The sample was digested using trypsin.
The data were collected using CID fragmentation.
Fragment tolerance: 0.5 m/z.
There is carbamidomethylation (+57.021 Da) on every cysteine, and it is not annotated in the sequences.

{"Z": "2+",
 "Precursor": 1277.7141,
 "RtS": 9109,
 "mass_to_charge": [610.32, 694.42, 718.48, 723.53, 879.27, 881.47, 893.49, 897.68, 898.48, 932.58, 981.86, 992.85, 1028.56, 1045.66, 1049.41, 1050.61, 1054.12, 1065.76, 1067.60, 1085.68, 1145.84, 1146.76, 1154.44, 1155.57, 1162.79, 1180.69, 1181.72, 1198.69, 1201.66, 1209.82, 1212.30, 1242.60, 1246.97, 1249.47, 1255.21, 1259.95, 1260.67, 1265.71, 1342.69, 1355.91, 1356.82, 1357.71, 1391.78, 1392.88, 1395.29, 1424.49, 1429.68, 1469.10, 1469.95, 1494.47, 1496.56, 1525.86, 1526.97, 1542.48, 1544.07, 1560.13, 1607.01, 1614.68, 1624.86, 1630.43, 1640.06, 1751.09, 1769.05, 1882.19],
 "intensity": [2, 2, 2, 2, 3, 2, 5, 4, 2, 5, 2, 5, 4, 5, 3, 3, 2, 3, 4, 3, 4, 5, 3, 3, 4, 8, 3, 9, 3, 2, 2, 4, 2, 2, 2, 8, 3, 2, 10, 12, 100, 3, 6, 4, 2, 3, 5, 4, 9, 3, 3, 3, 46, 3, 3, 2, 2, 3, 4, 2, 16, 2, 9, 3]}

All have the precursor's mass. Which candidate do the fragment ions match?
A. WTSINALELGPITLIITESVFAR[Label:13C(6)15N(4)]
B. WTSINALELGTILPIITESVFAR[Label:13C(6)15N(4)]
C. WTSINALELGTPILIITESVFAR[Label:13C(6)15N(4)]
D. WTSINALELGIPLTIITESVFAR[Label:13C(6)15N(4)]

Selected: D, WTSINALELGIPLTIITESVFAR[Label:13C(6)15N(4)]. b and y ions matched in the spectrum: 11 for A, 10 for B, 10 for C and 14 for D.

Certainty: 99%
Matched peaks: [(718.48, "y6"), (932.58, "y8"), (1045.66, "y9"), (1146.76, "y10"), (1259.95, "y11"), (1356.82, "y12"), (1469.95, "y13"), (1526.97, "y14"), (1640.06, "y15"), (1769.05, "y16"), (1882.19, "y17"), (1028.56, "b9"), (1085.68, "b10"), (1198.69, "b11"), (1751.09, "y16-H2O"), (1067.60, "b10-H2O"), (1180.69, "b11-H2O"), (1391.78, "b13-NH3"), (1357.71, "y12 13C"), (1392.88, "b13-NH3 13C")]